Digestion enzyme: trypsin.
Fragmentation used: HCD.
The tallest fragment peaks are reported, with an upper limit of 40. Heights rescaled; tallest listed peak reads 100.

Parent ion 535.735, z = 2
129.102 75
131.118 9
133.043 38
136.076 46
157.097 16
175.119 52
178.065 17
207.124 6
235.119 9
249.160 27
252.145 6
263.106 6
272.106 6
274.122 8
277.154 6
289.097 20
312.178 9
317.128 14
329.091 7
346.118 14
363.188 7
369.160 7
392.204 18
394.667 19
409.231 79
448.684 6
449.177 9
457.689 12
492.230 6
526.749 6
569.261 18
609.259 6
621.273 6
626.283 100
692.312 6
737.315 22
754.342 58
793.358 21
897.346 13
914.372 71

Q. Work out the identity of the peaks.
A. 175.119 is y1, 312.178 is y2, 409.231 is y3, 569.261 is y4, 626.283 is y5, 754.342 is y6, 914.372 is y7, 457.689 is y7++, 157.097 is b1, 317.128 is b2, 448.684 is b7++, 392.204 is y3-NH3, 609.259 is y5-NH3, 737.315 is y6-NH3, 369.160 is y6-NH3++, 897.346 is y7-NH3, 449.177 is y7-NH3++, 129.102 is a1, 207.124 is internal PH-CO, 235.119 is internal PH, 289.097 is internal C[Carbamidomethyl]Q, 346.118 is internal C[Carbamidomethyl]QG, 133.043 is immonium C(cam)

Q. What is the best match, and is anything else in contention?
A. [Carbamyl]-IC[Carbamidomethyl]QGC[Carbamidomethyl]PHR - 99%

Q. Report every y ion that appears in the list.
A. y1, y2, y3, y4, y5, y6 and y7.

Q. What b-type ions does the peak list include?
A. b1, b2 and b7.

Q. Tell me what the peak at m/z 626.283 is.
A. The peak at m/z 626.283 is the ion y5, which here means the last 5 residues (GCPHR), charge 1+.